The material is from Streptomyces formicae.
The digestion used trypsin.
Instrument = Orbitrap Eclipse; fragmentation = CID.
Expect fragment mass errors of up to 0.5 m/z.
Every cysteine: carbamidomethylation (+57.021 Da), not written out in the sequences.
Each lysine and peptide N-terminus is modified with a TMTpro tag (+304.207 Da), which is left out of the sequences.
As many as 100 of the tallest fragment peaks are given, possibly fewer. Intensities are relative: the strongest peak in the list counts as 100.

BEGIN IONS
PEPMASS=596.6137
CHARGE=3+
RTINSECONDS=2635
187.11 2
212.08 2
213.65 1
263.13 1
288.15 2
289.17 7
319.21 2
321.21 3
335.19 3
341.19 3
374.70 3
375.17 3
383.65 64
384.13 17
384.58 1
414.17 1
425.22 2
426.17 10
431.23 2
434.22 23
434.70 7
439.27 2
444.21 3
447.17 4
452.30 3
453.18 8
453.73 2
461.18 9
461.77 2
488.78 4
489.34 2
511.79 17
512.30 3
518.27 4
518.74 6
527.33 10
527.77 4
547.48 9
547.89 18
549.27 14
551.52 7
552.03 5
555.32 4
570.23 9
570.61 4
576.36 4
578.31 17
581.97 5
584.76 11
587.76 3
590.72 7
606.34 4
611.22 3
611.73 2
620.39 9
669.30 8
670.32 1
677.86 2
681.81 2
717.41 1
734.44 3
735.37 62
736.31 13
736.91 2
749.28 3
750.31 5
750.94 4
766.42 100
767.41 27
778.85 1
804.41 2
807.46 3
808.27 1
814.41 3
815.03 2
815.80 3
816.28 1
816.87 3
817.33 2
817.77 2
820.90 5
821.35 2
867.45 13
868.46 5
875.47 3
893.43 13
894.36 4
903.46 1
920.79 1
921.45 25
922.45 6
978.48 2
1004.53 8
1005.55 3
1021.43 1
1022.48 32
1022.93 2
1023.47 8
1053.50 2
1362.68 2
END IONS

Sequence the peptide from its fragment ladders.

Given a precursor m/z of 596.6137 and a charge of 3+, the neutral mass equals 1786.819 Da.

y ladder, starting at 19.018 for water plus a proton, read from the C-terminus:
y(n) 289.17: +270.15 = a gap (could be N + R, in either order)
y(n) 426.17: +137.00 = H
y(n) 555.32: +129.15 = E
y(n) 669.30: +113.98 = N
y(n) 766.42: +97.12 = P
y(n) 867.45: +101.03 = T
y(n) 1053.50: +186.05 = W
Spacing between the final y ion and MH+: 734.33 = a gap, not read here

Start at 1.007 (a proton) and follow the b series from the N-terminus:
b2 549.27: +548.26 = a gap (could be D + E, or F + P, or L/I + M, or M(+15.99) + P, after taking off the terminal +304.21, in either order)
b3 606.34: +57.07 = G
b4 735.37: +129.03 = E
b5 921.45: +186.08 = W
b6 1022.48: +101.03 = T

Reading, N- to C-terminus: <gap 548.26>GEWTPNEH<gap 270.15> (unresolved stretches are given as masses).

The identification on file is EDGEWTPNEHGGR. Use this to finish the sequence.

(tmtpro)-ED weighs 548.277, for the gap of 548.26.
GGR weighs 270.144, for the gap of 270.15.
Whole peptide: calculated 1786.820 Da, measured 1786.819.

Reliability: almost certain, 99%
Peak assignments:
289.17  y3
335.19  y6++
383.65  y7++
426.17  y4
434.22  b1 or y8++
461.18  b5++
511.79  b6++
527.33  y9++
549.27  b2
555.32  y5
578.31  a3
606.34  b3
620.39  y11++
669.30  y6
670.32  y6 iso1
735.37  b4
736.31  b4 iso1
750.31  b10++
766.42  y7
767.41  y7 iso1
807.46  b12++
867.45  y8
868.46  y8 iso1
893.43  a5
921.45  b5
922.45  b5 iso1
1004.53  b6-H2O
1005.55  b6-H2O iso1
1022.48  b6
1053.50  y9